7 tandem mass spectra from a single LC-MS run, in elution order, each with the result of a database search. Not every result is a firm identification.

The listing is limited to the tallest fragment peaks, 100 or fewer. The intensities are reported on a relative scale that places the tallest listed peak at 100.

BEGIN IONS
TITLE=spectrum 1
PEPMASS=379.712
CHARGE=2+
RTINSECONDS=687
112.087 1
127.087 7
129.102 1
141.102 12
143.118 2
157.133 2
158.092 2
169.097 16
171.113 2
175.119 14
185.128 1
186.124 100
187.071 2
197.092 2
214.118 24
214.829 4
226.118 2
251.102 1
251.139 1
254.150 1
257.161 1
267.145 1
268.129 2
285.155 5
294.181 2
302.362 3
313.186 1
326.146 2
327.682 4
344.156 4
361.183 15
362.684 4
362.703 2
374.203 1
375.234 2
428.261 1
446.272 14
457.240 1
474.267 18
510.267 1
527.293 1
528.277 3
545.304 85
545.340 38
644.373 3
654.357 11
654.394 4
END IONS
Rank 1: NVALGER
Confidence in the match: very strong, 99%
Peak labels: R-17 immonium at 112.087, internal VA-28 at 143.118, internal AL-28 at 157.133, y1-17 at 158.092, internal VA at 171.113, y1 at 175.119, internal AL at 185.128, a2 at 186.124, internal GE at 187.071, b2-17 at 197.092, b2 at 214.118, a3 at 257.161, b3-18 at 267.145, b3-17 at 268.129, b3 at 285.155, y3-17 at 344.156, y3 at 361.183, y4-17 at 457.240, y4 at 474.267, y5-18 at 527.293, y5-17 at 528.277, y5 at 545.304, y6 at 644.373

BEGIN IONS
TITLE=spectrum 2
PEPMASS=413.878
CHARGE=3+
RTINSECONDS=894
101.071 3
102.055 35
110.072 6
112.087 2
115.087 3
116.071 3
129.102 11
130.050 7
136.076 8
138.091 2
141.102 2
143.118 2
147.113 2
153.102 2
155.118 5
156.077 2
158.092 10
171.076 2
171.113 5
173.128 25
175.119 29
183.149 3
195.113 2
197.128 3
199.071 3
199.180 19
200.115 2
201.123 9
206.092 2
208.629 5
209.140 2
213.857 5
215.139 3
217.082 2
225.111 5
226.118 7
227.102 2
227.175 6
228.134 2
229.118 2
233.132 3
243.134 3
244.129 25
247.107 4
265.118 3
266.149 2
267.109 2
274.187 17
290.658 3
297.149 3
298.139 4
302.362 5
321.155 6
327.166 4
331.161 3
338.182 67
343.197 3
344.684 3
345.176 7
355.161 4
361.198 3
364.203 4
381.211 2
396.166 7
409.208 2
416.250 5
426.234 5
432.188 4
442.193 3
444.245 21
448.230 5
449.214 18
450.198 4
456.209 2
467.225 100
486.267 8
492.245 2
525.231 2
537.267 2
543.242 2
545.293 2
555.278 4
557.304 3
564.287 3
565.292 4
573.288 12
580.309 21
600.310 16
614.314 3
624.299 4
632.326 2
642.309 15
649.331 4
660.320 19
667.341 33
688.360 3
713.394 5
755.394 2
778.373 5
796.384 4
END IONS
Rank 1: KDTVESIEYR
Confidence in the match: weak, 50%
Could also be: KDTVESLEYR - weak, 50%
Peak labels (best match): E immonium at 102.055, R-17 immonium at 112.087, Y immonium at 136.076, y1-17 at 158.092, internal TV-28 at 173.128, y1 at 175.119, internal DT-18 at 199.071, internal TV at 201.123, internal IE-28 at 215.139, internal DT at 217.082, y3-18^2+ at 225.111, b2-18 at 226.118, b2-17 at 227.102, internal VE at 229.118, internal IE at 243.134, b2 at 244.129, y4^2+ at 290.658, y2-17 at 321.155, b3-18 at 327.166, y2 at 338.182, b3 at 345.176, a4 at 416.250, b4-18 at 426.234, b4 at 444.245, y7^2+ at 448.230, y3-18 at 449.214, y3-17 at 450.198, y3 at 467.225, a5 at 545.293, b5-18 at 555.278, b5 at 573.288, y4 at 580.309, a6 at 632.326, b6-18 at 642.309, y5-18 at 649.331, b6 at 660.320, y5 at 667.341, b7-18 at 755.394, y6-18 at 778.373, y6 at 796.384

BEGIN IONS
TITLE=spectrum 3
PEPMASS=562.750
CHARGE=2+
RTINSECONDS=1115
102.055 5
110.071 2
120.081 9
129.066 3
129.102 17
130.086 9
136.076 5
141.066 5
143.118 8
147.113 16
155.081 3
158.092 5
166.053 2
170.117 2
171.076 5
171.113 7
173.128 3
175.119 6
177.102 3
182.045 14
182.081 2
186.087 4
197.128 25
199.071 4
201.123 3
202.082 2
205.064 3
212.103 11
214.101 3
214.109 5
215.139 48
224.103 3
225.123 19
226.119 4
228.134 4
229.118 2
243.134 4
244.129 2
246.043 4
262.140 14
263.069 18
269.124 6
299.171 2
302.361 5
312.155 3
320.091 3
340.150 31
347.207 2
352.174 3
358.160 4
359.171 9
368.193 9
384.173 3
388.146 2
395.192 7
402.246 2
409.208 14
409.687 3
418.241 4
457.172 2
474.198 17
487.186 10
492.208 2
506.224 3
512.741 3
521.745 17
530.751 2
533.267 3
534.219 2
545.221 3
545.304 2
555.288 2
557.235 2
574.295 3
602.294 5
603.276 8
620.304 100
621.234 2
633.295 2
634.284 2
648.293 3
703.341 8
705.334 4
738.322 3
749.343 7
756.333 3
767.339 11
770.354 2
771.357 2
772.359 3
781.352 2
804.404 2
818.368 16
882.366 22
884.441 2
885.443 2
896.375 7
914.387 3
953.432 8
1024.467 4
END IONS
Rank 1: ELDM[+15.9949]PNFDK
Confidence in the match: very strong, 99%
Peak labels: a1 at 102.055, F immonium at 120.081, y1-18 at 129.102, y1-17 at 130.086, y1 at 147.113, internal LD-28 at 201.123, internal PN at 212.103, a2 at 215.139, b2-18 at 225.123, internal LD at 229.118, b2 at 243.134, y2-18 at 244.129, y2 at 262.140, internal DM[+15.9949] at 263.069, b3-18 at 340.150, y6-64^2+ at 352.174, b3 at 358.160, internal PNF at 359.171, y6^2+ at 384.173, y3 at 409.208, internal PNFD at 474.198, b4-18 at 487.186, y4-17 at 506.224, parent-64^2+ at 530.751, y5-18 at 602.294, y5-17 at 603.276, y5 at 620.304, y6-64 at 703.341, y6 at 767.339, y7-64 at 818.368, y7 at 882.366, b8-64 at 914.387

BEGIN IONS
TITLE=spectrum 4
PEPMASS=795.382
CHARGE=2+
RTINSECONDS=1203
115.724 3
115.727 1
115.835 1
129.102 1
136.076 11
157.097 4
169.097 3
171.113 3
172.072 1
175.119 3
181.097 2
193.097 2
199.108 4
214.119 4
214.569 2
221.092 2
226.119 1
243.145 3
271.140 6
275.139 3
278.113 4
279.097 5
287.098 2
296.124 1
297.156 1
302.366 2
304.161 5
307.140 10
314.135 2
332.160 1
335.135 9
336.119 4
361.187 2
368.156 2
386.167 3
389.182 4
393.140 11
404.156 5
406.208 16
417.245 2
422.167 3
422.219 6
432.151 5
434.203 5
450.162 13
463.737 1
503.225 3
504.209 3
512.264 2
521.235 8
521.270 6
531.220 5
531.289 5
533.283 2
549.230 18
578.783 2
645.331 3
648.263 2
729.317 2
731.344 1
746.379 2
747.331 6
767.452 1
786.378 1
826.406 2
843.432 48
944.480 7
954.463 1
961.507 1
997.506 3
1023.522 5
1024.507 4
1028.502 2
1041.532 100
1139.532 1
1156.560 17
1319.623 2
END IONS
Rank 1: not identified

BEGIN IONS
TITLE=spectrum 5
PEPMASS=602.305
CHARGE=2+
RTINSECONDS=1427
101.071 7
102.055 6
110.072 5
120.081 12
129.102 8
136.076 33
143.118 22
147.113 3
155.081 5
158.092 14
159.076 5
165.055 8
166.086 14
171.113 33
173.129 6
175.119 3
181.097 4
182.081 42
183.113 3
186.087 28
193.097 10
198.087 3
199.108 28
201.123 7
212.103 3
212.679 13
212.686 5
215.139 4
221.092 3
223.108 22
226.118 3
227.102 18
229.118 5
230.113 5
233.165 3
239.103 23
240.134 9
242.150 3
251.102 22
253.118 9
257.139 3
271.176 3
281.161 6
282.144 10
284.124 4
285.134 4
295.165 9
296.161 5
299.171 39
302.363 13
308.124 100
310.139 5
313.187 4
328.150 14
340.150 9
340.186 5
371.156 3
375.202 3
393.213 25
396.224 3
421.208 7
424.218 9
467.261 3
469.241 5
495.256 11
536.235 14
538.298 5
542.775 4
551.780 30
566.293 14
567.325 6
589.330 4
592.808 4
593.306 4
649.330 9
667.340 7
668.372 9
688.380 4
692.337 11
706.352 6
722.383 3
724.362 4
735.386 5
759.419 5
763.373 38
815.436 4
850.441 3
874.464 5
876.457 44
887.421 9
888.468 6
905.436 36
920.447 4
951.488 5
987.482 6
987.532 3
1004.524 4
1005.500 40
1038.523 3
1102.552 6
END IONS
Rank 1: TPELARPGESF
Confidence in the match: very strong, 99%
Peak labels: E immonium at 102.055, F immonium at 120.081, y1 at 166.086, a2 at 171.113, b2-18 at 181.097, b2 at 199.108, y2 at 253.118, internal PGE at 284.124, b3-18 at 310.139, b3 at 328.150, internal PEL at 340.186, internal PGES at 371.156, y5 at 536.235, y10-18^2+ at 542.775, y10^2+ at 551.780, internal PELAR at 567.325, b6 at 668.372, y6 at 692.337, y7 at 763.373, y8 at 876.457, b9 at 951.488, y9-18 at 987.482, y9 at 1005.500, b10 at 1038.523, y10 at 1102.552

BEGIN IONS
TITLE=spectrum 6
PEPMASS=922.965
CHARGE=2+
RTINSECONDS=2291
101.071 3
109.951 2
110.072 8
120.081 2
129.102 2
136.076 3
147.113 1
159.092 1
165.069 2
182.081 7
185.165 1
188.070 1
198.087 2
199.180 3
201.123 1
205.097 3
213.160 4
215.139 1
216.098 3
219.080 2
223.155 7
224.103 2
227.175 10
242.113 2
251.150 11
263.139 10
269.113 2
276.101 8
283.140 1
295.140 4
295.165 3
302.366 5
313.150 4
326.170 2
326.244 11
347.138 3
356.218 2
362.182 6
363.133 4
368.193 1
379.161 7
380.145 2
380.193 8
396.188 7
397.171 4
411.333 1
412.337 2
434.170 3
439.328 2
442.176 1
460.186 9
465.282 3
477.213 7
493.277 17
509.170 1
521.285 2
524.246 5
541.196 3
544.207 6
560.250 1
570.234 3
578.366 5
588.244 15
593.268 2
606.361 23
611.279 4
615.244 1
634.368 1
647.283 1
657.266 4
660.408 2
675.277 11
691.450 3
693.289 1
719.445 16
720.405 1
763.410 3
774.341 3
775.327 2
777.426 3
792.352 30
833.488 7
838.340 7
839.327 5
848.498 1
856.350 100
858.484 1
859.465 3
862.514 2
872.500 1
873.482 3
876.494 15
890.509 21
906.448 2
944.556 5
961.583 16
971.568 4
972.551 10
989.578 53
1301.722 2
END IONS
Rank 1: HIELLLNGVPGSAM[+15.9949]QSY
Confidence in the match: very strong, 99%
Peak labels: Q immonium at 101.071, H immonium at 110.072, Y immonium at 136.076, y1 at 182.081, internal QS-18 at 198.087, internal LL-28 at 199.180, internal QS at 216.098, internal AM[+15.9949] at 219.080, a2 at 223.155, internal PGS-18 at 224.103, internal LL at 227.175, internal PGS at 242.113, b2 at 251.150, y2 at 269.113, internal M[+15.9949]Q at 276.101, internal PGSA at 313.150, internal AM[+15.9949]Q at 347.138, internal IEL at 356.218, b3-18 at 362.182, internal M[+15.9949]QS at 363.133, internal NGVP at 368.193, y3-18 at 379.161, y3-17 at 380.145, b3 at 380.193, y3 at 397.171, internal SAM[+15.9949]Q at 434.170, internal PGSAM[+15.9949] at 460.186, a4 at 465.282, b4 at 493.277, y4 at 544.207, a5 at 578.366, internal PGSAM[+15.9949]Q at 588.244, b5 at 606.361, y5 at 615.244, a6 at 691.450, b6 at 719.445, y8-64 at 792.352, b7 at 833.488, y8-18 at 838.340, y8-17 at 839.327, y8 at 856.350, a8 at 862.514, b8-18 at 872.500, b8-17 at 873.482, b8 at 890.509, a9 at 961.583, b9-18 at 971.568, b9-17 at 972.551, b9 at 989.578, b13 at 1301.722

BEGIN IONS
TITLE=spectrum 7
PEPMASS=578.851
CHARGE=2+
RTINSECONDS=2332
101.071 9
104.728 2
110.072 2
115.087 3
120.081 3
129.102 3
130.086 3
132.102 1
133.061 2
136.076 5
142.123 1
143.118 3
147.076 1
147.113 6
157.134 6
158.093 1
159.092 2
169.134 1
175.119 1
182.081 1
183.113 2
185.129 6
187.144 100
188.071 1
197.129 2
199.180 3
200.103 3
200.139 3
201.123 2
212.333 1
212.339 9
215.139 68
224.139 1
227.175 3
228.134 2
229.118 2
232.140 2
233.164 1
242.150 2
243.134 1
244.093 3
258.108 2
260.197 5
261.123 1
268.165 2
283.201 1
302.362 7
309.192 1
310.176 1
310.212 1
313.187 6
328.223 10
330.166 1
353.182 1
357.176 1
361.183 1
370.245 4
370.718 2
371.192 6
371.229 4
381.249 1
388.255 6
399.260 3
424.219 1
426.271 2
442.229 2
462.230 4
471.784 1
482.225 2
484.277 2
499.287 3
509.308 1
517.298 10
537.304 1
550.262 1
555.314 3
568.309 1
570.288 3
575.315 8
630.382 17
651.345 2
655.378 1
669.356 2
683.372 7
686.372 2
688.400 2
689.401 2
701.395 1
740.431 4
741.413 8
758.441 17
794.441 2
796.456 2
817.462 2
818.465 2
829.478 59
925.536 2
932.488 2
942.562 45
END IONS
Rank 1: TLIAQLEQLK
Confidence in the match: very strong, 99%
Peak labels: Q immonium at 101.071, y1-18 at 129.102, y1-17 at 130.086, y1 at 147.113, internal IA-28 at 157.134, internal IA at 185.129, a2 at 187.144, b2-18 at 197.129, internal LI-28 at 199.180, internal AQ at 200.103, b2 at 215.139, internal LI at 227.175, internal QL at 242.150, internal LE at 243.134, internal EQ at 258.108, y2 at 260.197, b3-18 at 310.212, internal IAQ at 313.187, b3 at 328.223, internal QLE-18 at 353.182, y3-18 at 370.245, y6-18^2+ at 370.718, internal QLE at 371.192, y3-17 at 371.229, b4-18 at 381.249, y3 at 388.255, b4 at 399.260, internal LIAQ at 426.271, internal AQLE at 442.229, y8^2+ at 471.784, internal LEQL at 484.277, y4-18 at 499.287, b5-18 at 509.308, y4 at 517.298, y5 at 630.382, y6-18 at 740.431, y6-17 at 741.413, y6 at 758.441, y7 at 829.478, y8-17 at 925.536, y8 at 942.562

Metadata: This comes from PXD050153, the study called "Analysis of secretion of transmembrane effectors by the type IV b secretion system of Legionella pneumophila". Sample: Legionella pneumophila. Digestion: trypsin. Spectra were recorded on Q Exactive using HCD fragmentation.